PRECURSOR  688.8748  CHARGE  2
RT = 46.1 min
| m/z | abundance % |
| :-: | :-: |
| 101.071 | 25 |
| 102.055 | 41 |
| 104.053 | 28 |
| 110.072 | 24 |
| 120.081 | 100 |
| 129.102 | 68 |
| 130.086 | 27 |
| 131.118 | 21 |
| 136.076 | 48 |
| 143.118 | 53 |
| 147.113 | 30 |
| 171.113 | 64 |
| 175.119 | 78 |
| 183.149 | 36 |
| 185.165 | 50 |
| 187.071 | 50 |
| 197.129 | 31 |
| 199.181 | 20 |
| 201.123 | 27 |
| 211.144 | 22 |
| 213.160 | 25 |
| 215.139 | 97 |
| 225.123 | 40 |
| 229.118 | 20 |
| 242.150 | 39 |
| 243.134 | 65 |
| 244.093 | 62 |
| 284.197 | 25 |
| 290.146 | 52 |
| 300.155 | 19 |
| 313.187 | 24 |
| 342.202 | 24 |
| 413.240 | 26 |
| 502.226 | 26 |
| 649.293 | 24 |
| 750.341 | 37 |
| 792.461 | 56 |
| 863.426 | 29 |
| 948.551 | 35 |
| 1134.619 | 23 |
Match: ELGEGVYEVILR
Match confidence: 90%
Theoretical neutral mass: 1375.7347 Da
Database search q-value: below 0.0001
Source protein: Protein-export protein SecB (secB, B6EN68)
Protein positions: 51-62
Protein's organism: Aliivibrio salmonicida
Order not shown by the fragments: E1-L2, G5-V6, Y7-L11
Explained peaks: 102.055 = a(1), 136.076 = immonium Y, 175.119 = y(1), 215.139 = a(2), 225.123 = b(2)-H2O, 243.134 = b(2), 244.093 = int(GEG), 300.155 = b(3), 342.202 = int(EVI), 792.461 = y(6), 948.551 = y(8), 1134.619 = y(10)

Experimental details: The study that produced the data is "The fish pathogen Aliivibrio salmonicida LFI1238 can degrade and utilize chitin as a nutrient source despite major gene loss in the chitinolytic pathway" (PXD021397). Source organism: Aliivibrio salmonicida LFI1238. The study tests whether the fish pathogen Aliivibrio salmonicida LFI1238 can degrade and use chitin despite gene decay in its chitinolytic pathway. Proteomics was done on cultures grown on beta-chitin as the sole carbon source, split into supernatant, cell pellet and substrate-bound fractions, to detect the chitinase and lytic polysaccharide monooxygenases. Protein digestion was performed with trypsin. Instrument and fragmentation method: Q Exactive, HCD.